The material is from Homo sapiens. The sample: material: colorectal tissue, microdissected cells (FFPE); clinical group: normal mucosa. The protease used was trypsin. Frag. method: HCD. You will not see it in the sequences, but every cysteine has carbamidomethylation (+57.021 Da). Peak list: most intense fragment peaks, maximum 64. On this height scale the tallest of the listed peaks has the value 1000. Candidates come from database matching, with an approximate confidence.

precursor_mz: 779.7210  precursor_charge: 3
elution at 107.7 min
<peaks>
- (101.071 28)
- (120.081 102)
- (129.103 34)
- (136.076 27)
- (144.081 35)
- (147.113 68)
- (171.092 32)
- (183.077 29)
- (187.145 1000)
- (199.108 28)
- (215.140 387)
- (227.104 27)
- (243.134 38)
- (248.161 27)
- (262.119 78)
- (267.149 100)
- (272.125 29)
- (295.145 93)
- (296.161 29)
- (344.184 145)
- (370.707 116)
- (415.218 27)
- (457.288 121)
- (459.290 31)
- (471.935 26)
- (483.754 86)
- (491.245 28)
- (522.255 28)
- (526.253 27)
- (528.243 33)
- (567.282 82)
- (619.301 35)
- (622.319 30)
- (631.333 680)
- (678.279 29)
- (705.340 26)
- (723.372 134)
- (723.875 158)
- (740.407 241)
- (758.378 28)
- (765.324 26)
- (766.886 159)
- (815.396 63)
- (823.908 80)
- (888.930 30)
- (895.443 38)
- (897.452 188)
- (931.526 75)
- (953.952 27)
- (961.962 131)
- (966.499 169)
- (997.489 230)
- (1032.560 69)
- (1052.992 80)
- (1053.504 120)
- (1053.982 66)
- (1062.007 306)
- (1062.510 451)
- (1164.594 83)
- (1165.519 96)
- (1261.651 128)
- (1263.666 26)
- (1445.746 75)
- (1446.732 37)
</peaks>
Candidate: TLEAEFNSPSPPTPEPGEGPRK (prob. 0.99)
Mods: none
Molecular formula: C102H157N27O36
Calculated mass: 2336.1285 Da
Matched intensity: 84%
Taxon: Homo sapiens
Observed mass: 2336.141 Da
Stretches of unproven order: T1-L2, P9-S10, P12-T13, P14-E15, P16-E18, G19-R21
Fragment ions: 147.113 (y1) | 457.288 (y4) | 740.407 (y7) | 370.707 (y7++) | 966.499 (y9) | 483.754 (y9++) | 1164.594 (y11) | 1261.651 (y12) | 631.333 (y12++) | 1445.746 (y14) | 723.372 (y14++) | 766.886 (y15++) | 823.908 (y16++) | 897.452 (y17++) | 961.962 (y18++) | 997.489 (y19++) | 1062.007 (y20++) | 215.140 (b2) | 344.184 (b3) | 415.218 (b4) | 129.103 (y1-H2O) | 622.319 (y12-H2O++) | 758.378 (y15-NH3++) | 815.396 (y16-NH3++) | 888.930 (y17-NH3++) | 1052.992 (y20-H2O++) | 1053.504 (y20-NH3++) | 526.253 (b5-H2O) | 187.145 (a2) | 199.108 (int. PT) | 227.104 (int. PE) | 243.134 (int. LE) | 262.119 (int. FN) | 272.125 (int. SPS) | 296.161 (int. PPT) | 522.255 (int. PPTPE) | 120.081 (imm. F) | 723.875 (y14++ iso1) | 1062.510 (y20++ iso1)